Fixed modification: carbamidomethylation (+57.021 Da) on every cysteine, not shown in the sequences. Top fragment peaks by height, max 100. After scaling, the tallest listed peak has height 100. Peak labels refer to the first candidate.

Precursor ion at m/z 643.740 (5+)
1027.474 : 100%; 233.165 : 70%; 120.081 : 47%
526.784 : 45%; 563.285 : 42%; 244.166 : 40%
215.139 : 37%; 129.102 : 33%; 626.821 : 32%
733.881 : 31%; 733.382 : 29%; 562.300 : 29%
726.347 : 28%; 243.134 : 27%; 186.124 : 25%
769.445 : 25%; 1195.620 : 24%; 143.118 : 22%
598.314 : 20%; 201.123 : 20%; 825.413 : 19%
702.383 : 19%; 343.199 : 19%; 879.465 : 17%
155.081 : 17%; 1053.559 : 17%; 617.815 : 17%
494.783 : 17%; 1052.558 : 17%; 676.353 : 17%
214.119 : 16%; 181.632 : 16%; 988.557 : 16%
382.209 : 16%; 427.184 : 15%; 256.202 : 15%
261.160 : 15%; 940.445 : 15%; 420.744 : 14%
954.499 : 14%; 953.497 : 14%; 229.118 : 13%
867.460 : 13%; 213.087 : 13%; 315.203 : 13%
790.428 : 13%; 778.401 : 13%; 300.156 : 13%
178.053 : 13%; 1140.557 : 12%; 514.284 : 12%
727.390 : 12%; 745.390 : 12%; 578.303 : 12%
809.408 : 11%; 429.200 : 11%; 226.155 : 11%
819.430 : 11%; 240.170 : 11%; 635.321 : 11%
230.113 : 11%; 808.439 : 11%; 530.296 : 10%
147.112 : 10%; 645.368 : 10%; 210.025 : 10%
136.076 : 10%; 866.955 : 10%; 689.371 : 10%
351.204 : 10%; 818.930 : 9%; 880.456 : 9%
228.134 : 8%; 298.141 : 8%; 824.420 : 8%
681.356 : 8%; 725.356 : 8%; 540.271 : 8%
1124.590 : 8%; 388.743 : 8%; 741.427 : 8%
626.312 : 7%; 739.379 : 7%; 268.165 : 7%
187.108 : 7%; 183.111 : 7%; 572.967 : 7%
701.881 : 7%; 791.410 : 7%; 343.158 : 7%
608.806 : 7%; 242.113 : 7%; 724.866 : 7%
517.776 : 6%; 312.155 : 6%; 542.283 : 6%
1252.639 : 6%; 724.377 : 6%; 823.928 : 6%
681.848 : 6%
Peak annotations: 147.112 -> y1; 244.166 -> y2; 315.203 -> y3; 727.390 -> y6; 420.744 -> y7(2+); 1052.558 -> y9; 526.784 -> y9(2+); 562.300 -> y10(2+); 1252.639 -> y11; 626.821 -> y11(2+); 676.353 -> y12(2+); 733.382 -> y13(2+); 866.955 -> y16(2+); 578.303 -> y16(3+); 745.390 -> y21(3+); 243.134 -> b2; 300.156 -> b3; 429.200 -> b4; 542.283 -> b5; 769.445 -> b7; 1195.620 -> b11; 598.314 -> b11(2+); 818.930 -> b16(2+); 129.102 -> y1-H2O; 226.155 -> y2-H2O; 388.743 -> y7-CH4SO(2+); 988.557 -> y9-CH4SO; 494.783 -> y9-CH4SO(2+); 517.776 -> y9-H2O(2+); 617.815 -> y11-H2O(2+); 724.377 -> y13-H2O(2+); 724.866 -> y13-NH3(2+); 689.371 -> b13-H2O(2+); 215.139 -> a2; 514.284 -> a5; 242.113 -> int(SPG); 268.165 -> int(PGI); 298.141 -> int(EAP); 312.155 -> int(VPD); 382.209 -> int(PGIN); 427.184 -> int(PDVD); 540.271 -> int(PDVDI); 733.881 -> y13(2+) M+1; 819.430 -> b16(2+) M+1; 867.460 -> y16(2+) M+1; 1053.559 -> y9 M+1
Candidate: LEGEIKVPDVDISSPGINVEAPDIHM[Oxidation]KAPK [0.99]
Modified residues: oxidation on M26 | Formula: C141H232N36O47S | Calculated monoisotopic mass: 3213.6591 Da | Share of listed intensity explained: 47% | Bond coverage: 19 of 29 | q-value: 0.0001 | Organism: Mus musculus
Further peaks fit a co-eluting peptide: FLSDVYPDGFK/2 at m/z 644.32, with 261.160 -> b2; 351.204 -> y3; 563.285 -> y5; 725.356 -> b6; 726.347 -> y6; 825.413 -> y7; 940.445 -> y8; 1027.474 -> y9; 1140.557 -> y10

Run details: Origin (species): Mus musculus. Recorded for this sample: material: keratinocytes; genotype: Cre-inducible TurboID-MAP3K1 transgenic. Protein digestion was performed with trypsin. MS instrument: Orbitrap Eclipse | fragmentation: HCD.